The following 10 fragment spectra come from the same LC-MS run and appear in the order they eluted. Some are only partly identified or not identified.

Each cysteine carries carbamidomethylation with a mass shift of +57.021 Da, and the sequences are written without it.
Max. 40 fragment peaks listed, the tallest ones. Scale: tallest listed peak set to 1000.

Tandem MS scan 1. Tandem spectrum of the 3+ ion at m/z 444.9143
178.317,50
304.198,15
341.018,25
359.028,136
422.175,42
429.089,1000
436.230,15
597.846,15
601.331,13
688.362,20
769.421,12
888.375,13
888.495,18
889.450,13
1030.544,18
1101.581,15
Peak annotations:
1030.544 → z10
1101.581 → z11 +A
304.198 → c3 +KSA
601.331 → c6 +EPA
769.421 → c8 +AP
597.846 → c12++
Top candidate: KSAEPAAPKPSLH
Conf.: fairly high, 90%
Chemical formula: C59H97N17O18 | Neutral mass: 1331.721 Da

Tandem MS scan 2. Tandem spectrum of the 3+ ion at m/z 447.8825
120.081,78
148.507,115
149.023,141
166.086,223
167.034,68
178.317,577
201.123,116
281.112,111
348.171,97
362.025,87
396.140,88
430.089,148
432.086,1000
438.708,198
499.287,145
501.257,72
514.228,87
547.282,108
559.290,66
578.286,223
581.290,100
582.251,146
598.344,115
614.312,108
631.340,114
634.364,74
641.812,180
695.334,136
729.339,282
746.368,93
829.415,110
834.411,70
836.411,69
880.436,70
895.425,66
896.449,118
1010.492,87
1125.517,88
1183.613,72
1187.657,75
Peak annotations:
829.415 → z8
514.228 → c4
1010.492 → c9
1125.517 → c10 +D
166.086 → y3-H2O++
120.081 → immonium F
Top candidate: FSFDAAKPEDSK
Conf.: fairly high, 90%
Chemical formula: C60H88N14O21 | Neutral mass: 1340.626 Da

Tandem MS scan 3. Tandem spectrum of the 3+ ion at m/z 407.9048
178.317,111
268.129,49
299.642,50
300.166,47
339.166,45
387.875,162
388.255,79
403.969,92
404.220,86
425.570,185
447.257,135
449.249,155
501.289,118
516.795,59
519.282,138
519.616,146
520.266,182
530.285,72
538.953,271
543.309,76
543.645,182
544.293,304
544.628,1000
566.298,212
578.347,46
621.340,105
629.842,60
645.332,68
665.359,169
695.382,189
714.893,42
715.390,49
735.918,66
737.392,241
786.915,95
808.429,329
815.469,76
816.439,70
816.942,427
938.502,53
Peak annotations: -
Top candidate: FFGQVLPSAKK
Conf.: low, 60%
Other candidates: another sequence or form (low, 40%)
Neutral mass: 1220.693 Da

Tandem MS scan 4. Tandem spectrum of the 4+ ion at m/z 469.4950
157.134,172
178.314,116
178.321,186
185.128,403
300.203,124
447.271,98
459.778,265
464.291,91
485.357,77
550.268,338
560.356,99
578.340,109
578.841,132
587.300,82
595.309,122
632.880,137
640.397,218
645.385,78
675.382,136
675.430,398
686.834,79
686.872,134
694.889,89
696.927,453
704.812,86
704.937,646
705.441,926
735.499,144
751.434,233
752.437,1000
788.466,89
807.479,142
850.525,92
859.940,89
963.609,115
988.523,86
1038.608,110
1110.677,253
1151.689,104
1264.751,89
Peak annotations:
595.309 → y9++
550.268 → y13+++
587.300 → z9++
988.523 → c8
686.872 → c11++ +EVR
Top candidate: IIIGCEREEVRDVMR
Conf.: fairly high, 90%
Chemical formula: C77H135N25O25S2 | Neutral mass: 1873.951 Da

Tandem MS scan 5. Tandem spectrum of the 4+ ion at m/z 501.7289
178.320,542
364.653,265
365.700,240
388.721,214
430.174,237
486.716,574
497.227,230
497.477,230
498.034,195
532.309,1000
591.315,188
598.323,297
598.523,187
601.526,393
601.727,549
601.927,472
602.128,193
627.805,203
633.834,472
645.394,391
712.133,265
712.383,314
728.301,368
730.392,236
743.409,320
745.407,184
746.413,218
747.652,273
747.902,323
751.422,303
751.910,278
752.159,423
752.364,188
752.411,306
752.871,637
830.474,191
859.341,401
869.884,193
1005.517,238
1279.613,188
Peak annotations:
633.834 → y11++
497.227 → precursor-H2O++++
497.477 → precursor-NH3++++
Top candidate: DEGFCEGGVNIHYLEHK
Conf.: low, 60%
Other candidates: another sequence or form (low, 40%)
Neutral mass: 2002.886 Da

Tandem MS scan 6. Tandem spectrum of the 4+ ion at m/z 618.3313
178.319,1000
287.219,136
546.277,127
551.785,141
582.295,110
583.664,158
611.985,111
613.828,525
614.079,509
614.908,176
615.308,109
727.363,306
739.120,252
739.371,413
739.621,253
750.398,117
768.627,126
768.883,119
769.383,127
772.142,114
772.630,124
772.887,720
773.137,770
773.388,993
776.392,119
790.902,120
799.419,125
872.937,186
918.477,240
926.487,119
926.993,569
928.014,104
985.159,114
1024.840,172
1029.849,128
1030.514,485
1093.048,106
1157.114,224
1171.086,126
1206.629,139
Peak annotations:
1093.048 → z19++
1171.086 → z20++ +R
799.419 → b7
790.902 → b14++
287.219 → c2 +IR
1157.114 → c20++
551.785 → y9-H2O++
613.828 → precursor-H2O++++
614.079 → precursor-NH3++++
Top candidate: IREGLTEALRNPDDYPTIIQR
Conf.: fairly high, 90%
Chemical formula: C107H176N32O35 | Neutral mass: 2469.296 Da

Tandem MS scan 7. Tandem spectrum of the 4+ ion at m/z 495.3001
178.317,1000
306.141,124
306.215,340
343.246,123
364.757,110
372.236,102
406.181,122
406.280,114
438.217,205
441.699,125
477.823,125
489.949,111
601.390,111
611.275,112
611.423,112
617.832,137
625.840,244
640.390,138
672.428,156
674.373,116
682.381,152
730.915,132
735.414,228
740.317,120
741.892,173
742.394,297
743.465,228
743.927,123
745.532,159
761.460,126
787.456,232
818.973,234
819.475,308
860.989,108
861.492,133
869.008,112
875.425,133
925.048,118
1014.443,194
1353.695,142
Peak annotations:
625.840 → y12++
682.381 → y13++ +L
343.246 → z3 +VLK
617.832 → z12++
674.373 → z13++ +L
730.915 → z14++ +L
787.456 → z15++ +L
860.989 → z16++ +F
364.757 → b6++
406.280 → c3 +IKF
745.532 → c6 +LLL
761.460 → c14++
818.973 → c15++ +D
925.048 → c17++ +VL
819.475 → c15++ iso1
861.492 → z16++ iso1
Top candidate: IKFLLLEGVHPSAVDVLK
Conf.: fairly high, 90%
Chemical formula: C94H156N22O24 | Neutral mass: 1977.171 Da

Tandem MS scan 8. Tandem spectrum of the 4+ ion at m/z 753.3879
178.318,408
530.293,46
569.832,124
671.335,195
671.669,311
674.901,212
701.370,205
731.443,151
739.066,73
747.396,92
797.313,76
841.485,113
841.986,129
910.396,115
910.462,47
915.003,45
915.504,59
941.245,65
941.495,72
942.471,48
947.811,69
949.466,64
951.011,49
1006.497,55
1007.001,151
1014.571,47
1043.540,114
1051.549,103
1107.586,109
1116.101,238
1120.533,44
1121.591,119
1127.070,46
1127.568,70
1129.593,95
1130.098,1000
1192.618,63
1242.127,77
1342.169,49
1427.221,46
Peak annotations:
1014.571 → z10
910.462 → z17++
530.293 → c5
1192.618 → c11
1127.070 → c21++
1342.169 → c25++
1427.221 → c27++ +GL
1043.540 → b10-NH3
1127.568 → c21++ iso1
Top candidate: VAEVNGITIYDDFAHHPTAIATTLDGLR
Conf.: low, 60%
Other candidates: another sequence or form (low, 40%)
Neutral mass: 3009.522 Da

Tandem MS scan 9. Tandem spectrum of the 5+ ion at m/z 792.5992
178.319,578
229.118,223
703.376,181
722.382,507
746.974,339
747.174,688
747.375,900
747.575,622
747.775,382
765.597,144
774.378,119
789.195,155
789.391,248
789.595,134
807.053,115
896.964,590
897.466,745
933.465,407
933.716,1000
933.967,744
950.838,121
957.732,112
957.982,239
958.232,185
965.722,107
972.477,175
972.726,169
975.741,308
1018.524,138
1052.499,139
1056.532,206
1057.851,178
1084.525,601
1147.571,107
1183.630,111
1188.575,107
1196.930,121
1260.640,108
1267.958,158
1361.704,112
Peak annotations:
774.378 → y19+++
746.974 → y32^5
1084.525 → z18++
807.053 → z20+++ +NH
229.118 → b2 +DL
1018.524 → c9
1260.640 → c11 +IE
896.964 → c16++
1361.704 → c24++
950.838 → c25+++ +K
1056.532 → c28+++ +DSD
1147.571 → c30+++ +CL
1267.958 → c33+++ +FVD
789.195 → precursor-NH3^5
747.174 → y32^5 iso1
747.375 → y32^5 iso2
747.575 → y32^5 iso3
789.391 → precursor-NH3^5 iso1
789.595 → precursor-NH3^5 iso2
897.466 → c16++ iso1
Top candidate: DLPNDIYVAIEIPANHAPIKYEIDKDSDCLFVDR
Conf.: fairly high, 90%
Chemical formula: C177H272N44O57S | Neutral mass: 3957.960 Da

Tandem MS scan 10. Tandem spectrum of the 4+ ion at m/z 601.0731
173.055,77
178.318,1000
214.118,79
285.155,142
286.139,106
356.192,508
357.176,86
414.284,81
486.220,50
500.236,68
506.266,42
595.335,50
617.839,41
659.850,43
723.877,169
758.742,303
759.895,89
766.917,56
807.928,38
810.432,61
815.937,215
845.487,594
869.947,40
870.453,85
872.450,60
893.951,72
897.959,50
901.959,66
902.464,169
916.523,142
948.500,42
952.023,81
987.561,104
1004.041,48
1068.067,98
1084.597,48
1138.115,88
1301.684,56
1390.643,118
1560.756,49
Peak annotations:
810.432 → y7
659.850 → z11++
766.917 → z13++ +TL
952.023 → z17++
758.742 → z20+++ +HPH
500.236 → c4
870.453 → c8
1084.597 → c10 +TL
897.959 → c16++
1004.041 → c18++ +VL
1068.067 → c19++ +Q
Top candidate: (-17.03)-QHPHIGLSTLTYLFEGVLQHK
Conf.: fairly high, 90%
Chemical formula: C112H169N29O30 | Neutral mass: 2400.263 Da

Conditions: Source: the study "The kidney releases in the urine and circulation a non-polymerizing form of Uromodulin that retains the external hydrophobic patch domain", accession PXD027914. The study asks whether a non-polymerizing form of uromodulin that keeps the external hydrophobic patch (THP+EHP) exists in urine and serum. Uromodulin was immunoprecipitated from human urine (after removing polymerizing THP) or from serum and digested with trypsin or chymotrypsin to map its C terminus by LC-MS/MS with different fragmentation modes. The sample: organism: Homo sapiens; method: Orbitrap Fusion Lumos, trypsin digest, EThcD. The digestion used trypsin. The experiment used EThcD for fragmentation.